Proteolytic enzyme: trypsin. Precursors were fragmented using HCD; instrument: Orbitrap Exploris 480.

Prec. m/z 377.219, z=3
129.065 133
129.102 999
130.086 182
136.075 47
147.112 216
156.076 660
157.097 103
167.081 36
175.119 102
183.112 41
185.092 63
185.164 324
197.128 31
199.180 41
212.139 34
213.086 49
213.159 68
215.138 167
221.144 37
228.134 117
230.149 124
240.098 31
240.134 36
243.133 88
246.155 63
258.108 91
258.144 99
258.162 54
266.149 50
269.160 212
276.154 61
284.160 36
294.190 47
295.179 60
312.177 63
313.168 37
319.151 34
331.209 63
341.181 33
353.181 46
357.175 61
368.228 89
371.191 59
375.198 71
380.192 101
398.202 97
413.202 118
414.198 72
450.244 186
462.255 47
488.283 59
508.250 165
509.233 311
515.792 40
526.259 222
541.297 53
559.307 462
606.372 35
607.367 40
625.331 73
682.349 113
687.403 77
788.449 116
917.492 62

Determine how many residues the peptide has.
Its length is 10 residues.

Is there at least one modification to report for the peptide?
No modifications to list.

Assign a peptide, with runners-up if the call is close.
VLETKPSVEK
Certainty: high

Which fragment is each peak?
129.102 is y1-H2O, 559.307 is y5, 185.164 is a2, 147.112 is y1, 450.244 is y8-H2O++, 130.086 is y1-NH3, 413.202 is int. PSVE, 788.449 is y7, 258.144 is y2-H2O, 687.403 is y6, 213.159 is b2, 917.492 is y8, 276.154 is y2, 541.297 is y5-H2O, 266.149 is int. PSV-H2O, 462.255 is y4, 515.792 is y9++, 284.160 is int. PSV

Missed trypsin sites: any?
No site was missed.

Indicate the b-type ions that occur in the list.
b2.

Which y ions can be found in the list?
y1, y2, y4, y5, y6, y7, y8 and y9.